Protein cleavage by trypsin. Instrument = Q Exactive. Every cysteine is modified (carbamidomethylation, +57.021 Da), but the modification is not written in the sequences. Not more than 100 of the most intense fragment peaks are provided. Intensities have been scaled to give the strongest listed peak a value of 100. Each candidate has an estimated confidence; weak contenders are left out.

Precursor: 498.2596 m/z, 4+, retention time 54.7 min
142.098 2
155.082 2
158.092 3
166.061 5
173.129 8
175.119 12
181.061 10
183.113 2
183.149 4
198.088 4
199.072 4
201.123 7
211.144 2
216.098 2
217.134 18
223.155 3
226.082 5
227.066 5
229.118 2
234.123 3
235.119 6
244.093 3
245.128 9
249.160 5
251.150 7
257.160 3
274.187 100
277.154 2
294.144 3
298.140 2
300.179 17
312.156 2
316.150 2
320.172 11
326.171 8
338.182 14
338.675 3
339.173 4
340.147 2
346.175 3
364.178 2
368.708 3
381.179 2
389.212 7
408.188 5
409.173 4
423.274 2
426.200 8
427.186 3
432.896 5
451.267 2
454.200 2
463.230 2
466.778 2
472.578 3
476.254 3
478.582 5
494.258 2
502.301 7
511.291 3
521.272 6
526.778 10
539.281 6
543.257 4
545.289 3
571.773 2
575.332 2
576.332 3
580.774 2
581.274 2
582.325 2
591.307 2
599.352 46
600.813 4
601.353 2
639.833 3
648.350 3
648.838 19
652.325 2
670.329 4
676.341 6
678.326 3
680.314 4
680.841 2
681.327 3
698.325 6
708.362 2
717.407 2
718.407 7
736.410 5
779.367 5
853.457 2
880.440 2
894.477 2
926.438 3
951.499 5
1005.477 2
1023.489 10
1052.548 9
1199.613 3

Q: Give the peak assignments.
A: 158.092 -> y_1-NH3, 173.129 -> int. LS-CO, 175.119 -> y_1, 183.113 -> int. LS-H2O, 183.149 -> int. PL-CO, 201.123 -> int. LS, 211.144 -> int. PL, 216.098 -> a_2, 217.134 -> int. PF-CO, 223.155 -> int. IH-CO, 226.082 -> b_2-H2O, 227.066 -> b_2-NH3, 229.118 -> int. DL, 235.119 -> int. HP, 244.093 -> b_2, 245.128 -> int. PF, 251.150 -> int. IH, 257.160 -> y_2-NH3, 274.187 -> y_2, 298.140 -> int. DLS-H2O, 300.179 -> y_5^2+, 316.150 -> int. DLS, 320.172 -> int. SIH-H2O, 326.171 -> int. PLD, 338.182 -> int. SIH, 338.675 -> b_6-H2O^2+, 340.147 -> b_3-NH3, 346.175 -> int. PFT, 368.708 -> y_6^2+, 389.212 -> y_3, 426.200 -> b_4-H2O, 427.186 -> b_4-NH3, 432.896 -> y_12^3+, 451.267 -> int. LSIH, 463.230 -> int. HPLD, 476.254 -> y_9^2+, 478.582 -> y_13^3+, 502.301 -> y_4, 526.778 -> y_10^2+, 539.281 -> b_5-H2O, 545.289 -> y_15^3+, 582.325 -> y_5-NH3, 591.307 -> y_11-H2O^2+, 599.352 -> y_5, 639.833 -> y_12-H2O^2+, 648.838 -> y_12^2+, 676.341 -> b_6-H2O, 708.362 -> y_13-H2O^2+, 736.410 -> y_6, 894.477 -> y_8, 951.499 -> y_9, 1052.548 -> y_10, 1199.613 -> y_11

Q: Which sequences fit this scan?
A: QDLSIHPFTGGTHPLDVR
Probability: 99%